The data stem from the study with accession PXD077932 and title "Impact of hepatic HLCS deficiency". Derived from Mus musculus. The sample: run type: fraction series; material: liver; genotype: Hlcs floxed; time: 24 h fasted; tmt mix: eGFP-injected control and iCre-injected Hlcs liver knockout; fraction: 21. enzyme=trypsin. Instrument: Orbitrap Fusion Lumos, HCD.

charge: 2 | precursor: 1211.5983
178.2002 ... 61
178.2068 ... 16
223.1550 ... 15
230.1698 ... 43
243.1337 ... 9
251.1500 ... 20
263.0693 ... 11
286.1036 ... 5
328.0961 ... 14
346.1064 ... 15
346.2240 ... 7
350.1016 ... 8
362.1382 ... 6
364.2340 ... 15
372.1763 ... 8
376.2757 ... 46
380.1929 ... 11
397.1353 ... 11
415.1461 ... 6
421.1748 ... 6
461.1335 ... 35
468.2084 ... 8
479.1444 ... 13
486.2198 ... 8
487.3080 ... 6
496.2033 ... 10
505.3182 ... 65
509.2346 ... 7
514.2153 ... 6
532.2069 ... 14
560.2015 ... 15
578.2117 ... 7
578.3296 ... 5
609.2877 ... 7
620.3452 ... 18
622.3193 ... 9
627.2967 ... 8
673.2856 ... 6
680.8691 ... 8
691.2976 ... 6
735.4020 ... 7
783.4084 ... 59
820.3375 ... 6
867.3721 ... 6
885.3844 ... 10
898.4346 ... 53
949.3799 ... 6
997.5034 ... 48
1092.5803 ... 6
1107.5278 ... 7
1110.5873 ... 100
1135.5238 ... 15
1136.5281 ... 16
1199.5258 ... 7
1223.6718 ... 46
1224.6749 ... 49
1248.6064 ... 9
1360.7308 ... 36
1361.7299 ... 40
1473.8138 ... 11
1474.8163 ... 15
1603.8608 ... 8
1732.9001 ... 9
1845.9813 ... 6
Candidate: ESM[Oxidation]DVLEELHILVDYDEK[TMT6plex] (99%)
Elemental formula: C103[13C]4H169N22[15N]O38S; Monoisotopic mass: 2421.1824 Da; Error: -0.2 ppm; Bonds covered: 14 of 17; Residues whose order the peaks leave open: E1-D4
Peak annotations:
* 223.1550 = int(LH-CO)
* 230.1698 = whole tag
* 243.1337 = int(LE)
* 251.1500 = int(LH)
* 263.0693 = int(M[Oxidation]D)
* 346.1064 = b3-H2O
* 350.1016 = int(SM[Oxidation]D)
* 362.1382 = int(M[Oxidation]DV)
* 364.2340 = int(LHI)
* 372.1763 = int(LEE)
* 376.2757 = y1
* 380.1929 = int(ELH)
* 415.1461 = b4-CH4SO
* 461.1335 = b4-H2O
* 479.1444 = b4
* 487.3080 = y2-H2O
* 505.3182 = y2
* 509.2346 = int(EELH)
* 514.2153 = b5-CH4SO
* 560.2015 = b5-H2O
* 578.2117 = b5
* 620.3452 = y3
* 627.2967 = b6-CH4SO
* 673.2856 = b6-H2O
* 680.8691 = y9++
* 691.2976 = b6
* 783.4084 = y4
* 820.3375 = b7
* 885.3844 = b8-CH4SO
* 898.4346 = y5
* 949.3799 = b8
* 997.5034 = y6
* 1092.5803 = y7-H2O
* 1110.5873 = y7
* 1135.5238 = b10-CH4SO
* 1136.5281 = b10-CH4SO isotope
* 1199.5258 = b10
* 1223.6718 = y8
* 1224.6749 = y8 isotope
* 1248.6064 = b11-CH4SO
* 1360.7308 = y9
* 1361.7299 = y9 isotope
* 1473.8138 = y10
* 1474.8163 = y10 isotope